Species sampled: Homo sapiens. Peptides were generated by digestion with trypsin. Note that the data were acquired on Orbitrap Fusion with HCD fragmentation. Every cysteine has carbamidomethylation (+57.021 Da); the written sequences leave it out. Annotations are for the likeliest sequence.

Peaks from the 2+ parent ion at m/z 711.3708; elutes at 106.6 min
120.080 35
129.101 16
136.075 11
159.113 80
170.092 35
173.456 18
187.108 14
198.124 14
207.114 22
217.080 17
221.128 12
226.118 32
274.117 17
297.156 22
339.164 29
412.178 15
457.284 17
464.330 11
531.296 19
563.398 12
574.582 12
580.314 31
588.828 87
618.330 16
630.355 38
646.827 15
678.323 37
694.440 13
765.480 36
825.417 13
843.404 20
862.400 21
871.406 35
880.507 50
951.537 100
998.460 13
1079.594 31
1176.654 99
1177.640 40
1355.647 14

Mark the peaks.
464.330  y4
563.398  y5
694.440  y6
765.480  y7
880.507  y8
951.537  y9
1079.594  y10
1176.654  y11
588.828  y11(2+)
531.296  y10-18(2+)
580.314  y11-17(2+)
198.124  int. PQ-28
226.118  int. PQ
297.156  int. PQA

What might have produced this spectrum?
1) NMPQADAMVLVAR(+6) [confident, 99%]

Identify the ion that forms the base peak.
The ion y9 gives the peak at m/z 951.537; it corresponds to the last 9 residues (ADAMVLVAR), charge 1+.

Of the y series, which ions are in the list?
y4, y5, y6, y7, y8, y9, y10 and y11.

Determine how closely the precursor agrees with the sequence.
The error is +0.6 ppm relative to the theoretical m/z of 711.3704.